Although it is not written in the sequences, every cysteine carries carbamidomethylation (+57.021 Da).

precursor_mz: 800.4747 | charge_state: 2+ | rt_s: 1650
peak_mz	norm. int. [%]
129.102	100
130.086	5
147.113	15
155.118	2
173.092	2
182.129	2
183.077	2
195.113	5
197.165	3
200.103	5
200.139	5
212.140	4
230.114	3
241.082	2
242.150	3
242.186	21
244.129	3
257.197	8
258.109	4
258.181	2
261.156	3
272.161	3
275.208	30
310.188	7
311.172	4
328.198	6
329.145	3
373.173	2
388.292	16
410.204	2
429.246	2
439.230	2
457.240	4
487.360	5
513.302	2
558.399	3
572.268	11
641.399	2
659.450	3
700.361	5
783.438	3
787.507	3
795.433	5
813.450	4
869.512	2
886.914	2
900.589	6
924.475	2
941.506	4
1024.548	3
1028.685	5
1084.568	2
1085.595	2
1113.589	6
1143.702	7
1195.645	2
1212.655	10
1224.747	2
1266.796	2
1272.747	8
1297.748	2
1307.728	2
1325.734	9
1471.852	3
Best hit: KAQEDKLQTAVLKK
ID confidence: 0.99
Modifications: none; Chemical formula: C70H126N20O22; Theoretical neutral mass: 1598.9356 Da; Bonds covered: 13 of 13
Fragment ions: y1-H2O 129.10, y2 275.21, internal-KL 242.19, y3 388.29, y1 147.11, b5 572.27, b11 1212.66, b12 1325.73, y2-H2O 257.20, y11 1272.75, y10 1143.70, b3-H2O 310.19, y8 900.59, b10 1113.59, b3 328.20, y9 1028.69, b2 200.14, b6 700.36, b7-H2O 795.43, y4 487.36, y1-NH3 130.09, internal-AQ 200.10, b3-NH3 311.17, b4 457.24, b7 813.45, internal-QE 258.11, b8 941.51, internal-TAV 272.16, internal-LQ 242.15, y5 558.40, y13 1471.85, y7 787.51, y6 659.45, internal-AQE 329.15, internal-QT 230.11, internal-DK 244.13, b9-H2O 1024.55, b12-H2O 1307.73, b2-H2O 182.13, b8-NH3 924.48, a12 1297.75, y2-NH3 258.18, a10 1085.60, b11-NH3 1195.65, b4-H2O 439.23, internal-TA 173.09, internal-EDK 373.17, a4 429.25

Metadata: Sample origin: Homo sapiens. Recorded for this sample: clinical group: histologically normal; time: adult; material: rectum; extract: basic reversed-phase peptide fractionation; method: basic reversed-phase fractionation, LTQ Orbitrap Elite; fraction: 23. Digestion: trypsin. Fragmentation was carried out by HCD.